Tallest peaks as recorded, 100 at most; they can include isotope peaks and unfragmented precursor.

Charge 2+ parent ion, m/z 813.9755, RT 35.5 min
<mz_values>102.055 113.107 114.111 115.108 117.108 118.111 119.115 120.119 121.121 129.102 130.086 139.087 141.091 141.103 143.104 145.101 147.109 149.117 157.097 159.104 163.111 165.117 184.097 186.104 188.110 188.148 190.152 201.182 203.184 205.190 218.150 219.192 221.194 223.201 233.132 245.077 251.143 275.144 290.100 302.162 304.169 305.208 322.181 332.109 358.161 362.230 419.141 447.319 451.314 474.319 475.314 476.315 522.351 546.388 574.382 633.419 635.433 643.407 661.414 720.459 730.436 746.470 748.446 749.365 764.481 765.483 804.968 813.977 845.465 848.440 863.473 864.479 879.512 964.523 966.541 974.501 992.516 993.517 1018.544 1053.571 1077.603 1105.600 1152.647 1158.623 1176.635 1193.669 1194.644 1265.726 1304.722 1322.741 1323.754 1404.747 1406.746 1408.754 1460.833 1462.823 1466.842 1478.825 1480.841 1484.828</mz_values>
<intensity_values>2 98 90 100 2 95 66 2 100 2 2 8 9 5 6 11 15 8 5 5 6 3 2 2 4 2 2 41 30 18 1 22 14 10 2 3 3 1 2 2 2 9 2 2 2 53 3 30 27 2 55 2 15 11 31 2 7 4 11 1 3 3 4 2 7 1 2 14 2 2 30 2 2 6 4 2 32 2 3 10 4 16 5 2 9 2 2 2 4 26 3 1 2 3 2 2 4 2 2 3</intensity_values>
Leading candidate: [iTRAQ8plex]-GLVSSDELAK[iTRAQ8plex]
Certainty: very strong, 99%
Lower-ranked matches: none in contention
Precursor error: -5.2 ppm; Intensity explained: 75%; Bonds covered: 9 of 9; Order not fixed by the main ion series: none
Assignments:
mz,ion
102.055,imm E
113.107,tag reporter
114.111,tag reporter
115.108,tag reporter
117.108,tag reporter
118.111,tag reporter
119.115,tag reporter
120.119,tag reporter
121.121,tag reporter
245.077,int(DE)
332.109,int(SDE)
358.161,int(DEL)
362.230,b1
419.141,int(SSDE)
447.319,a2
451.314,y1
475.314,b2
476.315,b2+i
522.351,y2
546.388,a3
574.382,b3
633.419,a4
635.433,y3
643.407,b4-H2O
661.414,b4
730.436,b5-H2O
746.470,y4-H2O
748.446,b5
764.481,y4
765.483,y4+i
804.968,parent-H2O^2
813.977,parent^2
845.465,b6-H2O
863.473,b6
864.479,b6+i
879.512,y5
964.523,a7
966.541,y6
974.501,b7-H2O
992.516,b7
993.517,b7+i
1053.571,y7
1077.603,a8
1105.600,b8
1152.647,y8
1158.623,b9-H2O
1176.635,b9
1265.726,y9

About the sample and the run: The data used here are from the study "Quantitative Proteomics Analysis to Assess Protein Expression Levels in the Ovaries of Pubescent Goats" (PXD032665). This sample is of Capra hircus origin. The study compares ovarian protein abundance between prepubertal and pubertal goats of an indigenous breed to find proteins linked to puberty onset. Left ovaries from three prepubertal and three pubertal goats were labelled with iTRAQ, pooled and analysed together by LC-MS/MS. The sample: strain: Anhui white goat; material: ovary; itraq mix: prepubertal and pubertal ovaries. Proteolytic enzyme: trypsin. Spectra from Q Exactive HF.